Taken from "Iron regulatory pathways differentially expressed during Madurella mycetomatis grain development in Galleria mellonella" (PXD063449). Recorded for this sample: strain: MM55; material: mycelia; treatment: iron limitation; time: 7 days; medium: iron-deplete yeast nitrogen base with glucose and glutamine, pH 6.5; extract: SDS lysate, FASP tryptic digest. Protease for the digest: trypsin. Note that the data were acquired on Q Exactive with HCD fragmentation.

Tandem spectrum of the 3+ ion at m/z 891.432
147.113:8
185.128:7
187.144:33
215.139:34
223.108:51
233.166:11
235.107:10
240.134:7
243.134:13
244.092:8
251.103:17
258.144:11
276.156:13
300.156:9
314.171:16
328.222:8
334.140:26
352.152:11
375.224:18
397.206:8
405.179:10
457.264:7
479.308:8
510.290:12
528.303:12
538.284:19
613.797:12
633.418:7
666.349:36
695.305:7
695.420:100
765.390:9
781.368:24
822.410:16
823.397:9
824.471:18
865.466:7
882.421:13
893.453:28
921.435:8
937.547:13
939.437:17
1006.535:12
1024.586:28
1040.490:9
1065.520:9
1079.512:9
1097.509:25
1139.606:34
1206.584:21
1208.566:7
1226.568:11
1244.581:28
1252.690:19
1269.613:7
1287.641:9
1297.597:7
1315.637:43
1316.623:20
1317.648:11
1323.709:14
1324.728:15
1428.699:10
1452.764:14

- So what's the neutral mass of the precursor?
  With 1.00728 as the proton mass, (m/z − 1.00728) × 3 = 2671.274 Da.

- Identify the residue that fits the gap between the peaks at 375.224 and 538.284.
  Here the gap is 163.060, a match for tyrosine (Y) with its residue mass of 163.063.

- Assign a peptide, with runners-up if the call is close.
  SYTAPGTHGTTLGAIFGTGTN(deam)GAYVEK [0.99]

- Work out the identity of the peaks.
  147.113,y1
276.156,y2
375.224,y3
538.284,y4
666.349,y6
781.368,y7
882.421,y8
939.437,y9
1040.490,y10
1097.509,y11
251.103,b2
352.152,b3
1244.581,b13
1315.637,b14
1428.699,b15
258.144,y2-18
921.435,y9-18
1079.512,y11-18
334.140,b3-18
405.179,b4-18
1226.568,b13-18
613.797,b13-18^2
1297.597,b14-18
223.108,a2
1287.641,a14
185.128,int(AI)
187.144,int(TL-28)
215.139,int(TL)
235.107,int(AY)
244.092,int(N(deam)GA)

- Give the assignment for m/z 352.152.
  The ion observed at m/z 352.152 is b3. It represents the first 3 residues (SYT), charge 1+.

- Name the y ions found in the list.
  y1, y2, y3, y4, y6, y7, y8, y9, y10 and y11.

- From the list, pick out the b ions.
  b2, b3, b13, b14 and b15.